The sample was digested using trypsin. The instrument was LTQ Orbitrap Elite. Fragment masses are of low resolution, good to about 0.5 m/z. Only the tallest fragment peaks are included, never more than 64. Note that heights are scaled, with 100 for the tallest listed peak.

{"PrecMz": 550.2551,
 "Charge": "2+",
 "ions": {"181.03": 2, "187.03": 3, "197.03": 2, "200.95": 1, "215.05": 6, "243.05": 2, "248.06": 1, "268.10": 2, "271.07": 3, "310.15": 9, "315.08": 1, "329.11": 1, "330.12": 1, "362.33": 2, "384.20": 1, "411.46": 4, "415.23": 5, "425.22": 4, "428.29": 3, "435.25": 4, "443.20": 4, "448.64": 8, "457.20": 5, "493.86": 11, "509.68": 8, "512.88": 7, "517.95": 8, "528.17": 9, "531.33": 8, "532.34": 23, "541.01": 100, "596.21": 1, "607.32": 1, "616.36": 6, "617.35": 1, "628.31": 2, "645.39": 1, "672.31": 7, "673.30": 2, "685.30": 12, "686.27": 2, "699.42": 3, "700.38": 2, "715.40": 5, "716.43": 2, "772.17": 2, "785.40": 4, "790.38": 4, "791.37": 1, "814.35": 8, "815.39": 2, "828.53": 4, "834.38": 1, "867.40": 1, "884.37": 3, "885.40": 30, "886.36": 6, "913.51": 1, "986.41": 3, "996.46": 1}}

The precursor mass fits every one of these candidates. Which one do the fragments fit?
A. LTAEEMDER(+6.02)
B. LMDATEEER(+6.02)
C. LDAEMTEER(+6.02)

Final answer: A, LTAEEMDER(+6.02).

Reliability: very strong
Marked peaks:
| m/z | ion |
|---|---|
| 310.15 | y_2+ |
| 425.22 | y_3+ |
| 685.30 | y_5+ |
| 814.35 | y_6+ |
| 885.40 | y_7+ |
| 443.20 | y_7++ |
| 986.41 | y_8+ |
| 493.86 | y_8++ |
| 215.05 | b_2+ |
| 415.23 | b_4+ |
| 790.38 | b_7+ |
| 268.10 | b_3-H2O+ |
| 541.01 | precursor-H2O++ |
| 686.27 | y_5+ isotope |
| 791.37 | b_7+ isotope |
| 815.39 | y_6+ isotope |
| 886.36 | y_7+ isotope |